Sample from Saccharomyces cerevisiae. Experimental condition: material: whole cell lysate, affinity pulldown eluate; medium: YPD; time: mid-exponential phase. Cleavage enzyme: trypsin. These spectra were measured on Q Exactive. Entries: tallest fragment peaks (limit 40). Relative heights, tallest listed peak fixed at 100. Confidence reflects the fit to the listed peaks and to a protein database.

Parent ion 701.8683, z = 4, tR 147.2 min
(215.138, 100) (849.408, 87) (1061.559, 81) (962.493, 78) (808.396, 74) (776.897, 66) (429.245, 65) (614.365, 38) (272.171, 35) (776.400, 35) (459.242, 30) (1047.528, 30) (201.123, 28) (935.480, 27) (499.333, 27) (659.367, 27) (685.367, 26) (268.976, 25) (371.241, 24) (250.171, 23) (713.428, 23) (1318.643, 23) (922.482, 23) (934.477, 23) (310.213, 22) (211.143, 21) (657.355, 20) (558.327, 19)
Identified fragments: {"y2": 272.171, "y3": 371.241, "y4": 499.333, "y4 2+": 250.171, "y5": 614.365, "y6": 713.428, "y14 2+": 808.396, "b8": 849.408, "b9": 962.493, "b10": 1061.559, "y14-CH4SO 2+": 776.400, "a3": 310.213, "precursor 3+": 935.480, "internal-LS": 201.123, "internal-PL": 211.143}
Rank 1: (pyro)-QILSHATDLVKPLAEESM(ox)EVDKVPR
Confidence: 90%
Modifications: cyclisation to pyroglutamate on the N-terminus and oxidation on M18
Elemental formula: C122H202N32O41S
Theoretical neutral mass: 2803.4426 Da
Mass error: +0.5 ppm
Bond coverage: 9 of 24
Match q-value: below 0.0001
Protein match: Mitochondrial import inner membrane translocase subunit TIM54 (TIM54, P47045)
Protein positions: 61-85
Species: Saccharomyces cerevisiae
Precursor neutral mass: 2803.444 Da